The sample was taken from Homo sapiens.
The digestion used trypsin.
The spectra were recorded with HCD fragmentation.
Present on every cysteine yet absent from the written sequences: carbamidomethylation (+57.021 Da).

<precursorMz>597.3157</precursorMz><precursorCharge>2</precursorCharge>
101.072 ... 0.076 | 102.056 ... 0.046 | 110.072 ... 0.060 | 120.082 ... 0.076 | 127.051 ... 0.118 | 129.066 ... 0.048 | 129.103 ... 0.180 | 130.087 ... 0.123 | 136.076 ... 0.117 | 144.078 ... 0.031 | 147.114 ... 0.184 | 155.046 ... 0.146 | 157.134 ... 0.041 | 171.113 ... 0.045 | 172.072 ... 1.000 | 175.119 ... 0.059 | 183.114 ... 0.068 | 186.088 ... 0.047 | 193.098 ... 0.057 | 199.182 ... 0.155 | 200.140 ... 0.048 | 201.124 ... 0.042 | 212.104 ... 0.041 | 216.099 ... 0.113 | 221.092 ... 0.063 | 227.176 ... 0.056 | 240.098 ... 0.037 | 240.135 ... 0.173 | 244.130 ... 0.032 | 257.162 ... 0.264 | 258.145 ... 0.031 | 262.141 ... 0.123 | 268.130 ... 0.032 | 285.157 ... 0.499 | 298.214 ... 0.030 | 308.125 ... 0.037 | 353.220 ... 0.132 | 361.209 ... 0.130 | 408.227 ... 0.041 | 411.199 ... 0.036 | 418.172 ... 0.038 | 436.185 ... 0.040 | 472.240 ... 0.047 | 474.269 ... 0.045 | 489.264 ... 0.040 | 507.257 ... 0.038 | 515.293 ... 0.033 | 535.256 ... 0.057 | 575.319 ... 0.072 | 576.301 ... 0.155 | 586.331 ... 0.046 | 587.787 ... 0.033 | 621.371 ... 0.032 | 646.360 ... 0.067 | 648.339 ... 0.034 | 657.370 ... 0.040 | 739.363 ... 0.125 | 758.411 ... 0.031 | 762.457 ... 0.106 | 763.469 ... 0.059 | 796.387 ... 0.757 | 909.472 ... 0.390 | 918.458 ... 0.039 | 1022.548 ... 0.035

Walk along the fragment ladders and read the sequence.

The neutral mass calculated from the precursor m/z 597.3157 and charge 2+ is 1192.617 Da.

y fragments, read from the C-terminus, starting with one water and one proton (19.018):
y1 147.114: +128.096 = K
y2 262.141: +115.027 = D
y3 361.209: +99.068 = V
y4 489.264: +128.055 = Q
y5 576.301: +87.037 = S
y6 739.363: +163.062 = Y
y7 796.387: +57.024 = G
y8 909.472: +113.085 = L/I
y9 1022.548: +113.076 = L/I
Last y ion to MH+: 171.08 = tentatively G + N, order unknown

b series, N-terminal end first, starting from the mass of a proton (1.007):
b2 172.072: +171.065 = tentatively G + N, order unknown
b3 285.157: +113.085 = L/I

These singly charged ions give only part of the sequence: (171.065 Da)LLGYSQVDK. I and L are not distinguished.

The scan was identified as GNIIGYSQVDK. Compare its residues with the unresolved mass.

GN weighs 171.064, for the gap of 171.065.
Whole peptide: calculated 1192.609 Da, measured 1192.617.

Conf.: very strong, 99%
Peak annotations: {"147.11": "y1", "262.14": "y2", "361.21": "y3", "489.26": "y4", "576.30": "y5", "739.36": "y6", "796.39": "y7", "909.47": "y8", "1022.55": "y9", "172.07": "b2", "285.16": "b3", "129.10": "y1-H2O", "130.09": "y1-NH3", "244.13": "y2-H2O", "472.24": "y4-NH3", "155.05": "b2-NH3", "268.13": "b3-NH3", "144.08": "a2", "257.16": "a3", "171.11": "IG internal", "193.10": "GY-CO internal", "199.18": "II-CO internal", "216.10": "SQ internal", "221.09": "GY internal", "227.18": "II internal", "308.13": "GYS internal", "436.19": "GYSQ internal", "101.07": "immonium Q", "136.08": "immonium Y"}